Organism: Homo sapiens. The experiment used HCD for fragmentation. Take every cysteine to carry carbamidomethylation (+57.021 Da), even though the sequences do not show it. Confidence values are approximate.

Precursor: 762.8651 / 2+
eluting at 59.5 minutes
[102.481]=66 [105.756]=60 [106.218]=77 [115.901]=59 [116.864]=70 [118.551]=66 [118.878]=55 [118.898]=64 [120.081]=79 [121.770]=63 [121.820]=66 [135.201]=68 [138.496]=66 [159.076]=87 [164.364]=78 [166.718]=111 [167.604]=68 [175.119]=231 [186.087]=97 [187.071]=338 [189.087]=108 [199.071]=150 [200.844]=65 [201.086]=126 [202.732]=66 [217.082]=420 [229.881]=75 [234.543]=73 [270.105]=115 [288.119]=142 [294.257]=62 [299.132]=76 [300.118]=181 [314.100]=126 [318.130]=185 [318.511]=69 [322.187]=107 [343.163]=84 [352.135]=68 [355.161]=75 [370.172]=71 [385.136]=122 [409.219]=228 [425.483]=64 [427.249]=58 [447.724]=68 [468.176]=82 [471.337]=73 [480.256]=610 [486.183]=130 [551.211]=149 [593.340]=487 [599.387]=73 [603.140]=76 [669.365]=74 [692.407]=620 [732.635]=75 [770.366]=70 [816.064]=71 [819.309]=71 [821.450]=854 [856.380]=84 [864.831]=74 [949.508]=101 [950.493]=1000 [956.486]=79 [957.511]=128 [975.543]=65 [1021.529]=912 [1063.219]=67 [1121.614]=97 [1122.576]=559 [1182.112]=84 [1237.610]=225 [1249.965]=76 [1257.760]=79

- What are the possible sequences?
  #1 ADTDTAEQ(+0.98)VIASFR: 0.99

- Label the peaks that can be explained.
    950.493 y8
  1021.529 y9
  821.450 y7
  692.407 y6
  480.256 y4
  1122.576 y10
  593.340 y5
  217.082 int. DT
  187.071 b2
  175.119 y1
  409.219 y3
  1237.610 y11
  318.130 int. TDT
  300.118 int. TDT-H2O
  199.071 int. DT-H2O
  288.119 b3
  486.183 b5-H2O
  201.086 int. AE
  385.136 b4-H2O
  270.105 b3-H2O
  189.087 int. DT-CO
  322.187 y2
  159.076 a2
  120.081 imm(F)

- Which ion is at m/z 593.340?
  For m/z 593.340, the assignment is y5: the last 5 residues (IASFR), charge 1+.

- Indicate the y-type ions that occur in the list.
  y1, y2, y3, y4, y5, y6, y7, y8, y9, y10 and y11.

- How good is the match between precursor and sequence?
  Computed m/z 762.8625, giving +3.5 ppm error.